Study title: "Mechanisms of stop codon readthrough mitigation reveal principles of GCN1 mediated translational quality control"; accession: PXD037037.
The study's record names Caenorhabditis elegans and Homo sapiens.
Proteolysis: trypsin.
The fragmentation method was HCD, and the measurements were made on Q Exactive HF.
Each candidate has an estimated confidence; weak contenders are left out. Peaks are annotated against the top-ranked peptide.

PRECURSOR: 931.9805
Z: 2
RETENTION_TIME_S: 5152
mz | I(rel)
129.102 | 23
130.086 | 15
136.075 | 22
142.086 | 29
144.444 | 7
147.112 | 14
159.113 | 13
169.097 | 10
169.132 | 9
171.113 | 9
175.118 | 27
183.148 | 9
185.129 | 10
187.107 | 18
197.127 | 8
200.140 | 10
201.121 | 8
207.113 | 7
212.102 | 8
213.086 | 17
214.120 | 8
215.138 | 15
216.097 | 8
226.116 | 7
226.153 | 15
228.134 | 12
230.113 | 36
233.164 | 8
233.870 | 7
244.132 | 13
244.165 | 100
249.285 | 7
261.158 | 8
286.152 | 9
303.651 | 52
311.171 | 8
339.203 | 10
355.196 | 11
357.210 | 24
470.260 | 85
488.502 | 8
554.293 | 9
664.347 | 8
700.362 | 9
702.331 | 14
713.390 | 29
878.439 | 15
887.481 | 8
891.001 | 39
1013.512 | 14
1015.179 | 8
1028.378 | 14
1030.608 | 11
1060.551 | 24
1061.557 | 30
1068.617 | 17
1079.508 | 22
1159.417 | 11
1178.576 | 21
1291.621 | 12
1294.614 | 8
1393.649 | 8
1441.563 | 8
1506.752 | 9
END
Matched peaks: y1 +K = 147.11; y2 +P = 244.17; y4 +PE = 470.26; y6 +MV = 700.36; y9 +TYD = 1079.51; y10 +V = 1178.58; y13 +NTL = 1506.75; b2 +K[+58.0055]G = 244.13; b3 +I = 357.21; b11 = 1294.61; y1-H2O = 129.10; y1-NH3 = 130.09; y2-H2O = 226.15; y3-H2O = 355.20; b2-H2O = 226.12; b3-H2O = 339.20; b5-H2O = 554.29; a1 = 159.11; Y immonium = 136.08
Peptide matches:
1. K[+58.0055]GINTLVTYDMVPEPK (moderate, 75%)
Observed mass: 1861.946 Da